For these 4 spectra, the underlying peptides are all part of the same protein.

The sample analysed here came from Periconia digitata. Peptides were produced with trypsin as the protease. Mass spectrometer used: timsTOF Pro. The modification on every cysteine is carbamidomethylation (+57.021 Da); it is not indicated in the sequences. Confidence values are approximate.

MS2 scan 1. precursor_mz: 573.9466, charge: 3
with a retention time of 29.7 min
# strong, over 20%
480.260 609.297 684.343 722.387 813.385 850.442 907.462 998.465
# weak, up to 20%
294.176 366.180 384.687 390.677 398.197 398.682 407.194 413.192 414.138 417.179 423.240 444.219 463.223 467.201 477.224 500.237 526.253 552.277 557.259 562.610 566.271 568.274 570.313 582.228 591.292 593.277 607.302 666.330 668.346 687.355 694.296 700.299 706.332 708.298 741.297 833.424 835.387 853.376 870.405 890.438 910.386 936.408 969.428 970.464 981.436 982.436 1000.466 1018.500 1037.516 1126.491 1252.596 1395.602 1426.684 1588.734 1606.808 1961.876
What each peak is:
  294.176 y2 +FK
  480.260 y3 +W
  609.297 y4 +E
  722.387 y5 +I
  850.442 y6 +Q
  907.462 y7 +G
  423.240 b4
  570.313 b5 +F
  684.343 b6 +N
  813.385 b7 +E
  407.194 b7(2+)
  870.405 b8 +G
  998.465 b9 +Q
  1426.684 b12 +IEW
  591.292 y4-18
  833.424 y6-17
  890.438 y7-17
  1018.500 y8-18
  1588.734 y13-18
  666.330 b6-18
  398.197 b7-18(2+)
  398.682 b7-17(2+)
  853.376 b8-17
  981.436 b9-17
  970.464 a9
  568.274 prec-17(3+)
Peptide: LAHTFNEGQIEWFK
Match confidence: very strong, 99%

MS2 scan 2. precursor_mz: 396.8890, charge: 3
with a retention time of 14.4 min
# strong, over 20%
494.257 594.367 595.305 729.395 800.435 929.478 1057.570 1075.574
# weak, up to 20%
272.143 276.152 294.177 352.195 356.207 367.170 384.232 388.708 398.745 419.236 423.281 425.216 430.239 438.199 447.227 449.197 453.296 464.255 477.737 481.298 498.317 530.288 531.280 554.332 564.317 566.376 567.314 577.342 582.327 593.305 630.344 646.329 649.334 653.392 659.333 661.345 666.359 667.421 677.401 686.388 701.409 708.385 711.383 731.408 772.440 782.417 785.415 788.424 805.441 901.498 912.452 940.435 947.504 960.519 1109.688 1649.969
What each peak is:
  276.152 y2 +EK
  494.257 y4 +FA
  595.305 y5 +T
  708.385 y6 +L
  805.441 y7 +P
  1075.574 y9 +NR
  384.232 b3 +LNR
  594.367 b5 +PL
  788.424 y7-17
  1057.570 y9-18
  464.255 b4-17
  577.342 b5-17
  677.401 b6-18
  566.376 a5
  449.197 internal TFAE
  659.333 internal PLTFAE
Peptide: LNRPLTFAEK
Match confidence: very strong, 99%

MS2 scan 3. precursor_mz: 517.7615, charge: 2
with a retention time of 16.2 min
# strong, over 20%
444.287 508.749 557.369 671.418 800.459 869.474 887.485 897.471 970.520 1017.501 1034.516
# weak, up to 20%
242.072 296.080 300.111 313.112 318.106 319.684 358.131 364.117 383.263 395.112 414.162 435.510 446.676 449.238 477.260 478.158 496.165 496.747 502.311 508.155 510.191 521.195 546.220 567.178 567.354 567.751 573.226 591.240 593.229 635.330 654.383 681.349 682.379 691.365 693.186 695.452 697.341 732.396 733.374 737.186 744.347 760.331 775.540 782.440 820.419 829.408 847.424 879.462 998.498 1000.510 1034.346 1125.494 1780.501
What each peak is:
  444.287 y4
  557.369 y5 +L
  671.418 y6 +N
  800.459 y7 +E
  887.485 y8 +S
  364.117 b3 +M(ox)SE
  478.158 b4 +N
  591.240 b5 +L
  654.383 y6-17
  782.440 y7-18
  869.474 y8-18
  414.162 b4-64
  573.226 b5-18
  383.263 internal LGIV
Peptide: M(ox)SENLGIVR
Match confidence: very strong, 99%

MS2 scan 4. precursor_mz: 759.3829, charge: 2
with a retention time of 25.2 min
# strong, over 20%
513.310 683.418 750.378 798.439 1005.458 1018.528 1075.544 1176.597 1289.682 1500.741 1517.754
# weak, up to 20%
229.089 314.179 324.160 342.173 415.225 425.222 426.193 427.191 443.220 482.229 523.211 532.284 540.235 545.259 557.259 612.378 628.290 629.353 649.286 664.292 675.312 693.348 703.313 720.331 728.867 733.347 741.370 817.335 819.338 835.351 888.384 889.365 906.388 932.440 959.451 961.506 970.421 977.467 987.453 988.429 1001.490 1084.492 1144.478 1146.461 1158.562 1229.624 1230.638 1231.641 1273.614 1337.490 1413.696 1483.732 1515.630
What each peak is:
  513.310 y5
  612.378 y6 +V
  683.418 y7 +A
  798.439 y8 +D
  961.506 y9 +Y
  1018.528 y10 +G
  1075.544 y11 +G
  1176.597 y12 +T
  1289.682 y13 +L
  229.089 b2 +NN
  342.173 b3 +L
  443.220 b4 +T
  557.259 b6 +GG
  720.331 b7 +Y
  835.351 b8 +D
  906.388 b9 +A
  1005.458 b10 +V
  1001.490 y10-17
  1158.562 y12-18
  693.348 y14-18(2+)
  324.160 b3-18
  426.193 b4-17
  482.229 b5-18
  540.235 b6-17
  703.313 b7-17
  817.335 b8-18
  888.384 b9-18
  889.365 b9-17
  987.453 b10-18
  988.429 b10-17
  1084.492 b11-18
  314.179 a3
  415.225 a4
  977.467 a10
  750.378 prec-18(2+)
  1517.754 prec
Peptide: NNLTGGYDAVPAVAR
Match confidence: very strong, 99%

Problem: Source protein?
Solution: Aconitate hydratase, mitochondrial (PDIGIT_LOCUS11642, A0A9W4UKW9).

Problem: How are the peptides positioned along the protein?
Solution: MSENLGIVR (48-56), LNRPLTFAEK (59-68), NNLTGGYDAVPAVAR (634-648), LAHTFNEGQIEWFK (754-767).

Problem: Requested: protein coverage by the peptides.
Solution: A total of 48 of 779 residues (6%).